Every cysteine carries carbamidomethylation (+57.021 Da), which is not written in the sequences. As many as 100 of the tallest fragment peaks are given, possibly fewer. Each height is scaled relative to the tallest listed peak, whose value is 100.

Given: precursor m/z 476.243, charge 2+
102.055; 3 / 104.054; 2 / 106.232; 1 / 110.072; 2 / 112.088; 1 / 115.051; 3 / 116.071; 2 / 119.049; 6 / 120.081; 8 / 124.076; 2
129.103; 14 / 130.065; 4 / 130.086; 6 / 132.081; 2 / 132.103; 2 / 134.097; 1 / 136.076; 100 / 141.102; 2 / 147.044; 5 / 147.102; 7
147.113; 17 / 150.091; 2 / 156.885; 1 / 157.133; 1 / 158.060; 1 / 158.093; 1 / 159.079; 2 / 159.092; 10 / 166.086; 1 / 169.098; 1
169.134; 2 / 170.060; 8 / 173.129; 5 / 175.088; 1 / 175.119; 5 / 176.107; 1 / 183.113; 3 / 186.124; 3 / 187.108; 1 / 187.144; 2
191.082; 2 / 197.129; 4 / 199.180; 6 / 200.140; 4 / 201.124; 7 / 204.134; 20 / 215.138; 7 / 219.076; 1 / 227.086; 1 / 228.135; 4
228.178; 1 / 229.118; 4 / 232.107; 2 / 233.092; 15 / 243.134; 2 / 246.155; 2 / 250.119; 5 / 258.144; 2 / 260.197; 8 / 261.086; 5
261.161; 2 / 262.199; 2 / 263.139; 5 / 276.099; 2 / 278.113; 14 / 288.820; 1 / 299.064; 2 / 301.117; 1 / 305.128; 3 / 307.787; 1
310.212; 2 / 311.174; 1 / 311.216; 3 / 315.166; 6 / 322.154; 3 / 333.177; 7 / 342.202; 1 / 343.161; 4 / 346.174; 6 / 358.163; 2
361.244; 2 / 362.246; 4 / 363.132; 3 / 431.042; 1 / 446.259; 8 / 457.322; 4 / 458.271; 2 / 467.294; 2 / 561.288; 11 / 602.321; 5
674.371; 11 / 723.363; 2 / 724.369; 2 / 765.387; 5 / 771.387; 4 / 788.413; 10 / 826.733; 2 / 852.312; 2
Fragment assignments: y1 +K (147.113), y2 +G (204.134), y3 +E (333.177), y4 +L (446.259), y5 +D (561.288), y6 +I (674.371), y7 +N (788.413), b2 +YN (278.113), y1-H2O (129.103), y1-NH3 (130.086), y2-H2O (186.124), y2-NH3 (187.108), y3-H2O (315.166), y7-NH3 (771.387), b2-NH3 (261.086), a2 (250.119), int. NI-CO (200.140), int. ID-CO (201.124), int. LE-CO (215.138), int. NI (228.135), int. ID (229.118), int. LE (243.134), int. IDL (342.202), int. NID (343.161), int. DLE (358.163), immonium E (102.055), immonium Y (136.076)
Ranking:
1. YNIDLEGK 99%
Mods: none
Formula: C42H66N10O15
Intensity explained: 57%
Bond coverage: 7 of 7
Neutral mass: 950.471 Da
Residues whose order the peaks leave open: none

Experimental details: Peptides were generated by digestion with trypsin. Mass spectrometer Q Exactive HF, fragmentation HCD.